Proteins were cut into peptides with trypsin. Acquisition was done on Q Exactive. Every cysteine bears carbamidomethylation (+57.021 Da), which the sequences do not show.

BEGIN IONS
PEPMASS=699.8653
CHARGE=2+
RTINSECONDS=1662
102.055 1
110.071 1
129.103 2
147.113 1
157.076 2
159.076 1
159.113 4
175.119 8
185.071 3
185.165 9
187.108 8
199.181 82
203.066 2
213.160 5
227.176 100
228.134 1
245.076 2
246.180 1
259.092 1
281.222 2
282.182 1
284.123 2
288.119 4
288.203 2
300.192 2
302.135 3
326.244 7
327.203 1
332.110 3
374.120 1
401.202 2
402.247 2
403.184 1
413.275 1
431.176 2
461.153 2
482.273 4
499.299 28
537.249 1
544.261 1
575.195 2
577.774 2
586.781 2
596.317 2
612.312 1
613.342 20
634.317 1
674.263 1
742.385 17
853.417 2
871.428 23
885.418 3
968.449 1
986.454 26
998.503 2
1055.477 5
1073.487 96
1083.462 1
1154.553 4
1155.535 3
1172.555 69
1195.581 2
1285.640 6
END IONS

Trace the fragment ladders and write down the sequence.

For precursor m/z 699.8653 and charge 2+: neutral mass 1397.716 Da.

y series, C-terminal end first, starting from the mass of water plus a proton (19.018):
y1 175.119: +156.101 = R
y2 288.203: +113.084 = L/I
y3 402.247: +114.044 = N
y4 499.299: +97.052 = P
y5 613.342: +114.043 = N
y6 742.385: +129.043 = E
y7 871.428: +129.043 = E
y8 986.454: +115.026 = D
y9 1073.487: +87.033 = S
y10 1172.555: +99.068 = V
y11 1285.640: +113.085 = L/I
From the last y ion up to MH+: 113.08 = L/I

b series (read from the N-terminus; start 1.007, a proton):
b2 227.176: +226.169 = tentatively L/I + L/I
b3 326.244: +99.068 = V
b4 413.275: +87.031 = S

Peptide match ILVSDEENPNLR; calc. mass 1397.715 Da. Caveat: nothing in these steps tells L from I.

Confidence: confident, 99%
Fragment assignments: b2 at 227.18, y9 at 1073.49, a2 at 199.18, y10 at 1172.56, y4 at 499.30, y8 at 986.45, y7 at 871.43, y5 at 613.34, y6 at 742.39, int(LV-CO) at 185.17, int(VS) at 187.11, y1 at 175.12, b3 at 326.24, y11 at 1285.64, int(LV) at 213.16, y9-H2O at 1055.48, y4-NH3 at 482.27, int(VS-CO) at 159.11, y10-H2O at 1154.55, y10-NH3 at 1155.54, int(SDE) at 332.11, int(VSD) at 302.14, y7-H2O at 853.42, y2 at 288.20, int(SDEE) at 461.15, int(SD) at 203.07, int(VSD-H2O) at 284.12, int(VSDE) at 431.18, int(LVS) at 300.19, y10^2+ at 586.78, int(DE) at 245.08, y5-NH3 at 596.32, y10-H2O^2+ at 577.77, y3 at 402.25, int(NL) at 228.13, y9^2+ at 537.25, imm(E) at 102.06, y8-H2O at 968.45, b4 at 413.28, int(EE) at 259.09, int(DEE) at 374.12, y11-H2O^2+ at 634.32, int(LVS-H2O) at 282.18